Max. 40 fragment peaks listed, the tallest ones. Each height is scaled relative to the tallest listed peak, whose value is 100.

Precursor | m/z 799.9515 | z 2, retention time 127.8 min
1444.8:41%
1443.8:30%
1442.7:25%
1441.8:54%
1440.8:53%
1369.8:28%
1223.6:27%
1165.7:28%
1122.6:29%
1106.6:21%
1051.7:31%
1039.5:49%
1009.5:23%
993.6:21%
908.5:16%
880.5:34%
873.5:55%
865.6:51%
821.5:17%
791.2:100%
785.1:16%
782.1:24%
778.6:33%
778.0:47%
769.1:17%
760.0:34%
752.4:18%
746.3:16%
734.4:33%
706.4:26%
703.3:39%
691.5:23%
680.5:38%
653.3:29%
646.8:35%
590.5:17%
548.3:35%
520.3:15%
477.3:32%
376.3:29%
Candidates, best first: {"[+229.1629]-GFNWSSTLTK[+229.1629]": 0.99}
PTMs: a TMT 6/10/11-plex tag on the N-terminus and a TMT 6/10/11-plex tag on K10
Chemical formula: C68[13C]8H117N15[15N]2O20
Calculated mass: 1597.8870 Da
Mass error: +0.9 ppm
Matched intensity: 44%
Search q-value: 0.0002
Order taken from the database: G1-F2
Peak annotations: 376.3 is y_1, 477.3 is y_2, 520.3 is a_3, 548.3 is b_3, 590.5 is y_3, 691.5 is y_4, 706.4 is a_4, 734.4 is b_4, 778.6 is y_5, 791.2 is prec-H2O++, 821.5 is b_5, 865.6 is y_6, 908.5 is b_6, 1009.5 is b_7, 1051.7 is y_7, 1122.6 is b_8, 1165.7 is y_8, 1223.6 is b_9

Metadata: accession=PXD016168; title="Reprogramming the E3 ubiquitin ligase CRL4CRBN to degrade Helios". Sample organism: Homo sapiens. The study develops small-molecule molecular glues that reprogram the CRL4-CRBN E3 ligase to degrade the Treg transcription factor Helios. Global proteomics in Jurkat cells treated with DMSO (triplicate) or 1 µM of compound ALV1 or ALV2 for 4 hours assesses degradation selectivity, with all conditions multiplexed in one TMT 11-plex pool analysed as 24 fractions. Sample details: run type: fraction series; strain: Jurkat; material: cells; health: T-cell acute lymphoblastic leukemia cell line; time: 4 hours; tmt channels: vehicle (DMSO) x3, ALV1 1 µM, ALV2 1 µM; fraction: 9. The peptides come from proteins digested with trypsin. Which instrument and fragmentation? Orbitrap Fusion Lumos and CID. Fragments were measured at unit resolution, so match them within 0.5 m/z.